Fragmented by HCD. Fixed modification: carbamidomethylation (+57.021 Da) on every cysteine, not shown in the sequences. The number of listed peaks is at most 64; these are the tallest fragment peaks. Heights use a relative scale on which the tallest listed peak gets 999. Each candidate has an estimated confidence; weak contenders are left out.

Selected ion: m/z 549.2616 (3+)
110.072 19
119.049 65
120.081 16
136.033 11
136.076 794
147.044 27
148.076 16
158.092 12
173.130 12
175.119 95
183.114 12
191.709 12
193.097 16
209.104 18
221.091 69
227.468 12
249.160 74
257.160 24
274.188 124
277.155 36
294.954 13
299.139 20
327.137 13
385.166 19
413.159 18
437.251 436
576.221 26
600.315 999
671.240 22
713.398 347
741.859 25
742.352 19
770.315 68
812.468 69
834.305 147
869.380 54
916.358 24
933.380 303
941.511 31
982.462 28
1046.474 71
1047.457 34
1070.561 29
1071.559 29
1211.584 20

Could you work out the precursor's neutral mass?
(m/z − 1.00728) × 3 = 1644.763 Da.

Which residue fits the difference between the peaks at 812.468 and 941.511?
The peaks are 129.043 apart, matching glutamate (E) with residue mass 129.043.

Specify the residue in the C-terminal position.
Arginine, i.e. R.

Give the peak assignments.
[(110.07, "H immonium"), (136.08, "Y immonium"), (158.09, "y1-NH3"), (175.12, "y1"), (193.10, "a2"), (209.10, "int(AH)"), (221.09, "b2"), (249.16, "int(IY-CO)"), (257.16, "y2-NH3"), (274.19, "y2"), (277.16, "int(IY)"), (299.14, "int(YY-CO)"), (327.14, "int(YY)"), (413.16, "int(GM(ox)AH)"), (437.25, "y3"), (576.22, "b5"), (600.32, "y4"), (713.40, "y5"), (741.86, "y12^2"), (770.32, "b7-CH4SO"), (812.47, "y6"), (834.31, "b7"), (869.38, "b8-CH4SO"), (933.38, "b8"), (941.51, "y7"), (982.46, "b9-CH4SO"), (1070.56, "y8"), (1071.56, "y8 isotope")]

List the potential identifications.
YGM(ox)AHEEVIYYVR
Estimated confidence: 99%

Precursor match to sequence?
Theoretical m/z = 549.2608, thus error = +1.4 ppm.

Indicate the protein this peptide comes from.
Muscle, skeletal receptor tyrosine-protein kinase (MUSK, O15146), residues 804 to 816.